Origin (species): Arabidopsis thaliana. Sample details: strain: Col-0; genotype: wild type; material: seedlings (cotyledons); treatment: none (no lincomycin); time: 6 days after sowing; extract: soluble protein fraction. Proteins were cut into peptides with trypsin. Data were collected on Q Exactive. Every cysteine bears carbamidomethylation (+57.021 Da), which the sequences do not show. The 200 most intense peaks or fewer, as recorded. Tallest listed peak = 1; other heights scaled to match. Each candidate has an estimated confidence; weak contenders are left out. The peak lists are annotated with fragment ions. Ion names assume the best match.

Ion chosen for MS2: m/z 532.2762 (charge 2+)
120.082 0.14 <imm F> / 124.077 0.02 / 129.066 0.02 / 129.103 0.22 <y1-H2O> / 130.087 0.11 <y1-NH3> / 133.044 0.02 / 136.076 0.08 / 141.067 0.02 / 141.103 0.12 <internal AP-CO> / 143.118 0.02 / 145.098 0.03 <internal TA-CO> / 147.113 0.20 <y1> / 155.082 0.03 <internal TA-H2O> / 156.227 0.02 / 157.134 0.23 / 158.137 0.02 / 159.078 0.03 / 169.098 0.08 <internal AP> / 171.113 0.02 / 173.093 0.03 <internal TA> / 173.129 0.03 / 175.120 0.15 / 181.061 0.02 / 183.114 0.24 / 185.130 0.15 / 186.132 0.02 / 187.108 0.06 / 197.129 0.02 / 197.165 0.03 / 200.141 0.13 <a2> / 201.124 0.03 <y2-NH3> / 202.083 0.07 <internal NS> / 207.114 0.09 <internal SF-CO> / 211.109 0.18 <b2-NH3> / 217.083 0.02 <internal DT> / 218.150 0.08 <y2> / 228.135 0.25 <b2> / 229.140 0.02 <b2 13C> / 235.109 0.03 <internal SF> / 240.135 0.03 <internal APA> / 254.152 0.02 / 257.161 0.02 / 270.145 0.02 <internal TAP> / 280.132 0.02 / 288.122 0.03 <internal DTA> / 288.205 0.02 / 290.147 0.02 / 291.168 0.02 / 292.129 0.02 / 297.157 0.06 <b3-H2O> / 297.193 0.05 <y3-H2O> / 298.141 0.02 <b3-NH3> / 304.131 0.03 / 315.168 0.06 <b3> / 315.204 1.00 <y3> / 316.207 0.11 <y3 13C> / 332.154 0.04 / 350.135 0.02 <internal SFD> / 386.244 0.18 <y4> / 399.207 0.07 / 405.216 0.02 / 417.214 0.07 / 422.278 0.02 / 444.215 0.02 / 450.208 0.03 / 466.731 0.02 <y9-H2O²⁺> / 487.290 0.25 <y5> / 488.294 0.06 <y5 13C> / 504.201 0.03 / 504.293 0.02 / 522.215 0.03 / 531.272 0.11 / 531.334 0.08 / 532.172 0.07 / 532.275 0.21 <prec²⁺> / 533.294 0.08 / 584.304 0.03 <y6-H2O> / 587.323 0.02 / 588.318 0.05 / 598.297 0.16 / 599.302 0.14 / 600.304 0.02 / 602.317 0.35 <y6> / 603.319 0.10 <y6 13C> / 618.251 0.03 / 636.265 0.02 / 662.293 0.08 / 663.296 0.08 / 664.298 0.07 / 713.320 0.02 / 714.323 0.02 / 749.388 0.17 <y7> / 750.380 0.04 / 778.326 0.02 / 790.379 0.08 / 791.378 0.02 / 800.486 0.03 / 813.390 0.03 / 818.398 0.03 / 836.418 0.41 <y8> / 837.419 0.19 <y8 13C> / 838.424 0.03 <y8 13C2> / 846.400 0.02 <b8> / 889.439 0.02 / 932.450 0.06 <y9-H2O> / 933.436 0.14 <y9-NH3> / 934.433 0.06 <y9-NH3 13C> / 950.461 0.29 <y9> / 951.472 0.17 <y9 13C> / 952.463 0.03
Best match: INSFDTAPAK [99%]
Molecular formula: C47H74N12O16 | Monoisotopic mass: 1062.5346 Da | Precursor mass error: +3.1 ppm